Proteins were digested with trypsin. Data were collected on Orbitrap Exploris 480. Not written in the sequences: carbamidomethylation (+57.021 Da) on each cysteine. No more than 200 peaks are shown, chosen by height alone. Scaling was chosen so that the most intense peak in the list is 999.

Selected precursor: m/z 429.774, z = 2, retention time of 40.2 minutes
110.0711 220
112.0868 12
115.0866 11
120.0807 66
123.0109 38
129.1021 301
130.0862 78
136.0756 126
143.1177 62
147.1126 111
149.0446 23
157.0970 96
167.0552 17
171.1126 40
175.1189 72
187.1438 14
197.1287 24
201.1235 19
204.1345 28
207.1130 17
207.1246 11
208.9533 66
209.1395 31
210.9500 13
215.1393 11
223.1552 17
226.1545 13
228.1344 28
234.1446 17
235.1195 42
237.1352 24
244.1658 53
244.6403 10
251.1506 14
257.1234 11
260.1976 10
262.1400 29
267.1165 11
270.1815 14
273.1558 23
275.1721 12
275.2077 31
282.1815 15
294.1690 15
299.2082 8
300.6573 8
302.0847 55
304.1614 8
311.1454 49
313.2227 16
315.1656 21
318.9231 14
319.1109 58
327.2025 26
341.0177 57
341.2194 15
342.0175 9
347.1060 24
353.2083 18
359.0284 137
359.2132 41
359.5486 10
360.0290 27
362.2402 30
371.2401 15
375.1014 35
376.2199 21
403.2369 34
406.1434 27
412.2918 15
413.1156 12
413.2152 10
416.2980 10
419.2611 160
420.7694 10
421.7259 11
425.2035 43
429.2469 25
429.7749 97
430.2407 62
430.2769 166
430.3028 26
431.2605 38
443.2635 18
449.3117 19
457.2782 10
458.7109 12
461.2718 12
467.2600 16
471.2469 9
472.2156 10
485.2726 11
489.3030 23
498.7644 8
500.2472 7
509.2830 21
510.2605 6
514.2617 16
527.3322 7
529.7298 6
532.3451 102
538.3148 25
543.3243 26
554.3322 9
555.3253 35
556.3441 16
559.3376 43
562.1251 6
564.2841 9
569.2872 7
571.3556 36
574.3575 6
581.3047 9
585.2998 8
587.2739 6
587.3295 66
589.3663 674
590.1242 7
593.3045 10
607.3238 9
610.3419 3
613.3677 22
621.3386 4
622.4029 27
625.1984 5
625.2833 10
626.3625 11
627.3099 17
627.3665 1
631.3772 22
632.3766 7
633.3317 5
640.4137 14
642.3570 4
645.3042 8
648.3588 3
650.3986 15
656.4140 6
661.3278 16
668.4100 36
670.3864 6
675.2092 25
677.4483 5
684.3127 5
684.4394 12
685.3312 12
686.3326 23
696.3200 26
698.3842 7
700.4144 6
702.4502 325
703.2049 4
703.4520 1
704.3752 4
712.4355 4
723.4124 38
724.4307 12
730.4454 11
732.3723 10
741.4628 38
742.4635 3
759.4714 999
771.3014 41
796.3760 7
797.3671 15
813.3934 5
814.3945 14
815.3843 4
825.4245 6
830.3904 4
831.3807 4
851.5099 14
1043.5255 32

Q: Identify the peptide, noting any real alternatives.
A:
- VGLGLGSKK [99%]

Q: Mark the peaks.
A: 129.1021 -> a2 | 130.0862 -> y1-NH3 | 143.1177 -> GL-CO internal | 147.1126 -> y1 | 157.0970 -> b2 | 171.1126 -> GL internal | 228.1344 -> GLG internal | 270.1815 -> b3 | 273.1558 -> GSK internal | 275.2077 -> y2 | 299.2082 -> a4 | 315.1656 -> GLGS internal | 327.2025 -> b4 | 341.2194 -> GLGL internal | 362.2402 -> y3 | 419.2611 -> y4 | 420.7694 -> precursor-H2O^2 | 429.7749 -> precursor^2 | 532.3451 -> y5 | 571.3556 -> y6-H2O | 589.3663 -> y6 | 684.4394 -> y7-H2O | 702.4502 -> y7 | 703.4520 -> y7 isotope | 712.4355 -> b8 | 741.4628 -> y8-H2O | 742.4635 -> y8-H2O isotope | 759.4714 -> y8

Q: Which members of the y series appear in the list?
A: y1, y2, y3, y4, y5, y6, y7 and y8.

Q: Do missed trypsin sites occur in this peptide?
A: The peptide has 1, after K8.